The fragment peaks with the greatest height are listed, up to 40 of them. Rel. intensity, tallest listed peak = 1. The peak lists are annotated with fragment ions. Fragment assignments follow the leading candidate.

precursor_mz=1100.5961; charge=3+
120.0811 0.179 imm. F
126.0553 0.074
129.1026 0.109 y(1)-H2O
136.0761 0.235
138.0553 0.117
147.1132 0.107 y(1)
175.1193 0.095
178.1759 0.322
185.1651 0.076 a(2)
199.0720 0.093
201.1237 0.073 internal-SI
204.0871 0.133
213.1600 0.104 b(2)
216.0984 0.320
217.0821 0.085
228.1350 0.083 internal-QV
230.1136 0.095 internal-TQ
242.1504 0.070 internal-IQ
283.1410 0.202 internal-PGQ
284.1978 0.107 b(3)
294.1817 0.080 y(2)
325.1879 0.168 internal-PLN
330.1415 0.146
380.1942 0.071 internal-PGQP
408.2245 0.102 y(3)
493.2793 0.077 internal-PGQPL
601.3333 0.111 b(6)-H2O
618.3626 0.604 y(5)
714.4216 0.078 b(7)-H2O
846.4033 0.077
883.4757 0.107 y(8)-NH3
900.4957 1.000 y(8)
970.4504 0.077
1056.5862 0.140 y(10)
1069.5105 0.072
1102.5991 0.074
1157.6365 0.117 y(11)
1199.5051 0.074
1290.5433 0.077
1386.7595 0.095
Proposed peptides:
1) VLAFTSIGDGPLSSDIQVITQTGVPGQPLNFK (prob. 0.90)
Mods: none
Formula: C149H239N37O47
Calculated monoisotopic mass: 3298.7449 Da
Precursor mass error: +6.5 ppm
Precursor neutral mass: 3298.766 Da
Residues whose order the peaks leave open: V1-L2, F4-Q21, G23-V24, P25-Q27, P28-L29

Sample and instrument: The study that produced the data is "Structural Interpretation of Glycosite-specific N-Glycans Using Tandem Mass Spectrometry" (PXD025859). The sample: organism: Mus musculus; material: brain; treatment: untreated; extract: MAX glycopeptide enrichment. Peptides were generated by digestion with trypsin. Instrument: Orbitrap Fusion Lumos (fragmentation by HCD).